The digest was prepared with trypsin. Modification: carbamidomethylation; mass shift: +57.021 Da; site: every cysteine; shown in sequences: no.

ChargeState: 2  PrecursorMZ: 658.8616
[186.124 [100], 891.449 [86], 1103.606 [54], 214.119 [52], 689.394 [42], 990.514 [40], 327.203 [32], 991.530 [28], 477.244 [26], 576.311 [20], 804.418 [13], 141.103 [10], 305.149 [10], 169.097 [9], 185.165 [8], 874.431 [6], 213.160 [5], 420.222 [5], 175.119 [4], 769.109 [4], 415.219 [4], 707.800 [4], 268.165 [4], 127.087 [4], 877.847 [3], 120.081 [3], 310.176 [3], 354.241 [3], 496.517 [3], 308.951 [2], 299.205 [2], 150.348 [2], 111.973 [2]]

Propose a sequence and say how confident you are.
NVLVSDLVGTSGR
Chance of being right: 99%

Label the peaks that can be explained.
y1 (175.119), y4 (420.222), y5 (477.244), y6 (576.311), y7 (689.394), y8 (804.418), y9 (891.449), y10 (990.514), y11 (1103.606), b2 (214.119), b3 (327.203), y9-NH3 (874.431), b3-NH3 (310.176), a2 (186.124), a3 (299.205), VL-CO internal (185.165), VL internal (213.160), LVSD internal (415.219)

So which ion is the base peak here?
m/z 186.124 represents a2, namely the first 2 residues (NV), charge 1+, minus CO.